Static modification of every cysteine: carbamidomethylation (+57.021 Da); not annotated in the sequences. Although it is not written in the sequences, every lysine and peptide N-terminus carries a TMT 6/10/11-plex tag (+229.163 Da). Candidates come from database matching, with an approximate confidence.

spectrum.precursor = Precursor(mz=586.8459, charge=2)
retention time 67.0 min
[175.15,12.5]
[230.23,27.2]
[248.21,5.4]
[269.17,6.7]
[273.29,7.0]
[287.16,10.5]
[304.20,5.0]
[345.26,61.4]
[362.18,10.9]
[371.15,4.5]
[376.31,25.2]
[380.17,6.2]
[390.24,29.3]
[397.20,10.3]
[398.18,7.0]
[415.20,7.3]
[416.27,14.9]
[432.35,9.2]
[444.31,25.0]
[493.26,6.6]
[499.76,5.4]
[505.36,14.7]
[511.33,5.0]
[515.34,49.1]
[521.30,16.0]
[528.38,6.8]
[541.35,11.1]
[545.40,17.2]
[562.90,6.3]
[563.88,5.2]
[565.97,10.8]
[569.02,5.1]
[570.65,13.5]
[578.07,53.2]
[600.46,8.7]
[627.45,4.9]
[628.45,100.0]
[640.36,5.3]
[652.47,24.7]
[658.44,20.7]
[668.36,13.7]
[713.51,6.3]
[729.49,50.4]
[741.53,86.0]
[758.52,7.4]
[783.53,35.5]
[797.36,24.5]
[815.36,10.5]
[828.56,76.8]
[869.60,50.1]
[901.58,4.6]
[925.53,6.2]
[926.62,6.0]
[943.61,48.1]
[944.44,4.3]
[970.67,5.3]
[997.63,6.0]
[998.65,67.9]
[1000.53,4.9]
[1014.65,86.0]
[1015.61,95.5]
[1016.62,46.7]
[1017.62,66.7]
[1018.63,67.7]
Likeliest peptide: DVALLQER
ID confidence: very likely, 90%
Alternative assignments: DVAILQER, long shot, 10%
I/L variants: identical fragment masses.
Mass error: +0.7 ppm | Bond coverage: 7 of 7 | Observed mass: 1171.677 Da | Order taken from the database: none
Fragment assignments (first sequence):
175.15 → y1
273.29 → y4^2
287.16 → y2-NH3
304.20 → y2
345.26 → b1
415.20 → y3-NH3
416.27 → a2
432.35 → y3
444.31 → b2
515.34 → b3
528.38 → y4-NH3
545.40 → y4
578.07 → precursor-H2O^2
600.46 → a4
628.45 → b4
640.36 → y5-H2O
658.44 → y5
713.51 → a5
729.49 → y6
741.53 → b5
828.56 → y7
869.60 → b6
970.67 → a7
998.65 → b7

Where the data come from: The sample under study is from Homo sapiens. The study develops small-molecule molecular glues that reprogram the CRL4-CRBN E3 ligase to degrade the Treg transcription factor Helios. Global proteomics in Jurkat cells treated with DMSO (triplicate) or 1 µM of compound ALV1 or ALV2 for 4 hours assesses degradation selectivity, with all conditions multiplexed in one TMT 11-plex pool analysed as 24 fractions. The sample: run type: fraction series; strain: Jurkat; material: cells; health: T-cell acute lymphoblastic leukemia cell line; time: 4 hours; tmt channels: vehicle (DMSO) x3, ALV1 1 µM, ALV2 1 µM; fraction: 19. The enzyme used for digestion was trypsin. The measurements used Orbitrap Fusion Lumos as the mass spectrometer and CID for fragmentation. Fragments were measured at unit resolution, so match them within 0.5 m/z.